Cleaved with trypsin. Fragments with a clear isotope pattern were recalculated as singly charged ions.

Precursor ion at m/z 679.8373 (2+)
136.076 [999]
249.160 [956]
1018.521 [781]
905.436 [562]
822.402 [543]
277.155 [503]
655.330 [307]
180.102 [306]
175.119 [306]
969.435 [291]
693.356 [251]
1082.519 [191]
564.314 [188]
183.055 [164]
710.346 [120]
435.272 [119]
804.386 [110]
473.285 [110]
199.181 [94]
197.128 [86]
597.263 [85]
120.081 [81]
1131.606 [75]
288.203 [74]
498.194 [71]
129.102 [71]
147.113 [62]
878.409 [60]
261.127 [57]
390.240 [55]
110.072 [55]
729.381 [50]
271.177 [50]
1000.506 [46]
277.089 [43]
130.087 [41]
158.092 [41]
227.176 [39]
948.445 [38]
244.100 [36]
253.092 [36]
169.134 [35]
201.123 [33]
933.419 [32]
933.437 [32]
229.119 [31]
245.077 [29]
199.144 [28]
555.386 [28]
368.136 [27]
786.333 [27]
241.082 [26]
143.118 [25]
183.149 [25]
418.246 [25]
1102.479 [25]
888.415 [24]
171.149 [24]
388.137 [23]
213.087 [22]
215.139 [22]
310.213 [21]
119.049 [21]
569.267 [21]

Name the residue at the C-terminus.
R, that is, arginine.

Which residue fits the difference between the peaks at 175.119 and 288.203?
For a gap of 113.084, the match is leucine or isoleucine (L/I), with residue mass 113.084.

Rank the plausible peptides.
- YLLM(+15.99)EEEFIR, probability 0.99

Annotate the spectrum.
y1 at 175.12, y2 at 288.20, y3 at 435.27, y4 at 564.31, y5 at 693.36, y6 at 822.40, y7 at 969.44, y8 at 1082.52, b2 at 277.16, b3 at 390.24, y1-NH3 at 158.09, y2-NH3 at 271.18, y3-NH3 at 418.25, y6-H2O at 804.39, y7-CH4SO at 905.44, y8-CH4SO at 1018.52, y9-CH4SO at 1131.61, a2 at 249.16, LL-CO internal at 199.18, LL internal at 227.18, LM(+15.99) internal at 261.13, EEE internal at 388.14, immonium F at 120.08, immonium Y at 136.08

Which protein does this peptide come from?
26S proteasome regulatory subunit 4 (LOC118275905, A0A2H1W1T9, Spodoptera frugiperda), residues 70 to 79 (shared; other genes: 1).

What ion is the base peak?
m/z 136.076 is assigned as immonium Y, that is, the immonium ion of tyrosine.

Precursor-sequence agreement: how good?
Calculated m/z 679.8367 implies an error of +0.9 ppm.